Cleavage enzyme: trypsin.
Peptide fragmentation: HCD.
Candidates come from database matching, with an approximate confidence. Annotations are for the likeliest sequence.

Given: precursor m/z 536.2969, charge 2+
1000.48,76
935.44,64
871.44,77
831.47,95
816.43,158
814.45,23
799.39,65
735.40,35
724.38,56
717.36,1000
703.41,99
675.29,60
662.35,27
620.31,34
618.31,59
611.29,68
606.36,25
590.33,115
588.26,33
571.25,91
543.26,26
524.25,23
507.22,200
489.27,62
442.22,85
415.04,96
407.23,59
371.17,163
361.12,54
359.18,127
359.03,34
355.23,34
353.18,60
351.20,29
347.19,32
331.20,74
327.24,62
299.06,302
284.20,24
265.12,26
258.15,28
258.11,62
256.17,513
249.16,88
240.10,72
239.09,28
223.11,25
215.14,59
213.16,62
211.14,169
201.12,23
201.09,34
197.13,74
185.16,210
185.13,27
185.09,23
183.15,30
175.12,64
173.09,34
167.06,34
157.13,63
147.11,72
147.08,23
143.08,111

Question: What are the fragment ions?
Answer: 147.11 is y1; 347.19 is y3; 507.22 is y4; 620.31 is y5; 717.36 is y6; 359.18 is y6 2+; 816.43 is y7; 143.08 is b2; 256.17 is b3; 355.23 is b4; 258.15 is y2-H2O; 799.39 is y7-NH3; 327.24 is a4; 157.13 is internal-AL-CO; 173.09 is internal-AE-CO; 183.15 is internal-PL-CO; 185.13 is internal-AL; 185.16 is internal-LV-CO; 197.13 is internal-VP; 201.09 is internal-AE; 211.14 is internal-PL; 213.16 is internal-LV; 284.20 is internal-ALV; 361.12 is internal-C[Carbamidomethyl]AE; 371.17 is internal-PLC[Carbamidomethyl]; 571.25 is internal-PLC[Carbamidomethyl]AE

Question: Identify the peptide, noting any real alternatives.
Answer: AALVPLC[Carbamidomethyl]AEK
Est. probability: 90%
Not ruled out: AALVPIC[Carbamidomethyl]AEK - 10%

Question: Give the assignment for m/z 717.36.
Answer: m/z 717.36 represents y6, namely the last 6 residues (PLCAEK), charge 1+.

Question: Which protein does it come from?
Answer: 16S rRNA (Cytidine(1402)-2'-O)-methyltransferase (B9G79_03820, A0A1Z3N5K7, Bdellovibrio bacteriovorus), residues 64 to 73 (other genes whose proteins hold it: 2).

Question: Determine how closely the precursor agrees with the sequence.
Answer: The mass error is -0.2 ppm, as the calculated m/z is 536.2970.

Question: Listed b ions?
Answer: b2, b3 and b4.